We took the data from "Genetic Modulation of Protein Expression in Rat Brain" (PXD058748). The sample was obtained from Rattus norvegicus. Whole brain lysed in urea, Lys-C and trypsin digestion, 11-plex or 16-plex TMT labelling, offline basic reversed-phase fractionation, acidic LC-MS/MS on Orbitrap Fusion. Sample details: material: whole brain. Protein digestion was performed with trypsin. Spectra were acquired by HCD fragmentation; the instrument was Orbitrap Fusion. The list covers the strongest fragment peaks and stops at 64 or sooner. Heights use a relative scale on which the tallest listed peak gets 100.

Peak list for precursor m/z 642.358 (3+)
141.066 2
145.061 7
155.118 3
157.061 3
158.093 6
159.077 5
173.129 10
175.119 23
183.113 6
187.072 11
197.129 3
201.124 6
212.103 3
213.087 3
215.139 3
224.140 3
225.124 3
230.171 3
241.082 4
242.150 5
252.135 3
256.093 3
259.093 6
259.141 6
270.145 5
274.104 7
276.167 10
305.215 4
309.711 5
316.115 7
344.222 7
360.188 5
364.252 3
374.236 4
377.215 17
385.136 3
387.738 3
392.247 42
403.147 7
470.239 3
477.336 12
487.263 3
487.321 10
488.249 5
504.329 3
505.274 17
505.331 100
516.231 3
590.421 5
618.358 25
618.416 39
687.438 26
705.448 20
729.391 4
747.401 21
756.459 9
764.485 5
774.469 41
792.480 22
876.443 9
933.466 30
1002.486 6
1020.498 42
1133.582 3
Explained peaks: 175.119 is y_1; 276.167 is y_2; 377.215 is y_3; 505.274 is y_4; 618.358 is y_5; 747.401 is y_6; 876.443 is y_7; 933.466 is y_8; 1020.498 is y_9; 1133.582 is y_10; 392.247 is b_1; 505.331 is b_2; 618.416 is b_3; 705.448 is b_4; 792.480 is b_5; 158.093 is y_1-NH3; 259.141 is y_2-NH3; 360.188 is y_3-NH3; 487.263 is y_4-H2O; 488.249 is y_4-NH3; 729.391 is y_6-H2O; 1002.486 is y_9-H2O; 487.321 is b_2-H2O; 687.438 is b_4-H2O; 774.469 is b_5-H2O; 364.252 is a_1; 477.336 is a_2; 590.421 is a_3; 764.485 is a_5; 145.061 is int SG; 159.077 is int GE-CO; 173.129 is int LS-CO; 183.113 is int LS-H2O; 187.072 is int GE; 201.124 is int LS; 241.082 is int EE-H2O; 242.150 is int LQ; 256.093 is int SGE-H2O; 259.093 is int EE; 274.104 is int SGE; 316.115 is int GEE; 403.147 is int SGEE; 305.215 is intact tag
Suggested sequence: [+304.2071]-SILSSLSGEELQTTR
Confidence: near certain, 99%
Modifications: a TMTpro tag on the N-terminus
Chemical formula: C75[13C]7H142N20[15N]2O30
Monoisotopic mass: 1924.0438 Da
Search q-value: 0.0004
Residues the ladder does not order: none